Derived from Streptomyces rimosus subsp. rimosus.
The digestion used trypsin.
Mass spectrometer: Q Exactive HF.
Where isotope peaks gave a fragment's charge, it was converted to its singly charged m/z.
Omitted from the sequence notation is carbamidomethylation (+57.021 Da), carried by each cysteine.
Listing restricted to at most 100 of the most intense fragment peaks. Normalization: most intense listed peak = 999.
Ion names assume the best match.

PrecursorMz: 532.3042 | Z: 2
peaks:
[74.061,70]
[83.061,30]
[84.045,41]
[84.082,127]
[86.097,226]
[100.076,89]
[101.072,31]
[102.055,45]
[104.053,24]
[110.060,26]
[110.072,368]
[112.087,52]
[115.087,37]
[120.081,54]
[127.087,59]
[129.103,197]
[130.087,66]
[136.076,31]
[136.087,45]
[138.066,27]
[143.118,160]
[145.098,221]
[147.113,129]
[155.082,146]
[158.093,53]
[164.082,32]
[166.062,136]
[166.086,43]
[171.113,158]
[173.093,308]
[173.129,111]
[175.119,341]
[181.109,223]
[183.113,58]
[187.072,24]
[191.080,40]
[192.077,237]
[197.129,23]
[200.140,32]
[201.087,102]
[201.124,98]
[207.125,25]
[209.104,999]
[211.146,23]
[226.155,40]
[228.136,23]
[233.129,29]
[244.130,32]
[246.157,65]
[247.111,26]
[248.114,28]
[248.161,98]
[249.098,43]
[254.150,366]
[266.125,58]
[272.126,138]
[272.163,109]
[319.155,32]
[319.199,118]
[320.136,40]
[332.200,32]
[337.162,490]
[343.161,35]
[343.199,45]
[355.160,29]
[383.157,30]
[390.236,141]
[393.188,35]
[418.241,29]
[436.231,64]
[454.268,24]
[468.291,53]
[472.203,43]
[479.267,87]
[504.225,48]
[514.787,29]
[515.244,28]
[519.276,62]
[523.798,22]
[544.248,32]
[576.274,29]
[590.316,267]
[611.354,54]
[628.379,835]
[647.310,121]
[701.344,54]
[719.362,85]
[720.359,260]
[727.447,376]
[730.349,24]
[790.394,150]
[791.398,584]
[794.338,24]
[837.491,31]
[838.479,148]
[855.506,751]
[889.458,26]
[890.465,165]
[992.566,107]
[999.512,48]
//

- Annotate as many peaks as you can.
  84.05 (immonium Q-NH3), 86.10 (immonium L/I), 101.07 (immonium Q), 110.07 (immonium H), 112.09 (immonium R-NH3), 158.09 (y1-NH3), 173.13 (LS-CO internal), 175.12 (y1), 181.11 (a2), 183.11 (LS-H2O internal), 197.13 (VP internal), 200.14 (QV-CO internal), 201.12 (LS internal), 209.10 (b2), 211.15 (PL internal), 228.14 (QV internal), 244.13 (SGV internal), 266.13 (HQ internal), 319.16 (b3-H2O), 320.14 (b3-NH3), 337.16 (b3), 418.24 (y4), 436.23 (b4), 454.27 (PLSGV internal), 611.35 (y6-NH3), 628.38 (y6), 727.45 (y7), 837.49 (y8-H2O), 838.48 (y8-NH3), 855.51 (y8), 992.57 (y9)

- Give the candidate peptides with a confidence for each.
  AHQVPLSGVR (very strong)

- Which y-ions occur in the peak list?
  y1, y4, y6, y7, y8 and y9.

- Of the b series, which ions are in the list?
  b2, b3 and b4.